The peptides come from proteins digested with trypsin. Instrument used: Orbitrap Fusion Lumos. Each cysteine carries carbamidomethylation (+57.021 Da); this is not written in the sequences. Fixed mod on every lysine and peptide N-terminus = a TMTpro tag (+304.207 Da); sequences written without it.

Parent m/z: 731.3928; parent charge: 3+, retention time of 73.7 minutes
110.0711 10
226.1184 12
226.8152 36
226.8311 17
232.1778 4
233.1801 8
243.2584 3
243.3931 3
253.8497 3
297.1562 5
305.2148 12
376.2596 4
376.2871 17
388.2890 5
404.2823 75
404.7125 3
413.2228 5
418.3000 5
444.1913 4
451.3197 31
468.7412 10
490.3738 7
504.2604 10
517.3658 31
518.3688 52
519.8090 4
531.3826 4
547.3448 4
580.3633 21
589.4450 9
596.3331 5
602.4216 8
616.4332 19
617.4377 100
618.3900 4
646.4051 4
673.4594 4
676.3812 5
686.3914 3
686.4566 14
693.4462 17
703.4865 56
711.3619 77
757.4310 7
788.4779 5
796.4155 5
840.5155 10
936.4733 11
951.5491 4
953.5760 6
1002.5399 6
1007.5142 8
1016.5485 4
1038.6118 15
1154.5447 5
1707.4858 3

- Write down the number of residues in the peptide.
  14 residues in total.

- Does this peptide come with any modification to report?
  Yes, the peptide carries oxidation on M8.

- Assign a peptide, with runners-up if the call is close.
  #1 SGFDPQAM(+15.99)PTFLEK (confidence 99%)

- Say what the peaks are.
  int(PQA) = 297.1562, intact tag = 305.2148, int(PQAM(+15.99)) = 444.1913, y1 = 451.3197, y6(2+) = 519.8090, y2 = 580.3633, b3 = 596.3331, y3 = 693.4462, b4 = 711.3619, y4 = 840.5155, b6 = 936.4733, b7 = 1007.5142, y6 = 1038.6118, b8 = 1154.5447